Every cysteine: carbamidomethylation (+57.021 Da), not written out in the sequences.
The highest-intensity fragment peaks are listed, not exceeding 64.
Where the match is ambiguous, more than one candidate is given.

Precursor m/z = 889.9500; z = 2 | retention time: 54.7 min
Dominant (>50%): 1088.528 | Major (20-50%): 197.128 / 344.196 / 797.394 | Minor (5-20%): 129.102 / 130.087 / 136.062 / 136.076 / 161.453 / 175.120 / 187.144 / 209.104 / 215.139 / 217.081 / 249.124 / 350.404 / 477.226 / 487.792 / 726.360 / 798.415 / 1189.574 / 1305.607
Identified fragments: {"y10": 1088.528, "b3-H2O": 344.196, "y7": 797.394, "b2-H2O": 197.128, "y6": 726.360, "y11": 1189.574, "int. TF": 249.124, "a2": 187.144, "int. HA": 209.104, "b2": 215.139, "int. DT": 217.081, "y1": 175.120}
Candidate peptides:
* ITFLDTPGHAAFTTMR | strong, 90%
Mass error: +1.9 ppm | Matched intensity: 70% | Bond coverage: 6 of 15 | Source protein: Translation initiation factor IF-2 (infB, P17889) | Position in protein: 268-283 | Species: Bacillus subtilis

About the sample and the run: The biological source of the sample is Bacillus subtilis. The digesting enzyme was trypsin. The mass spectrometer was TripleTOF 5600.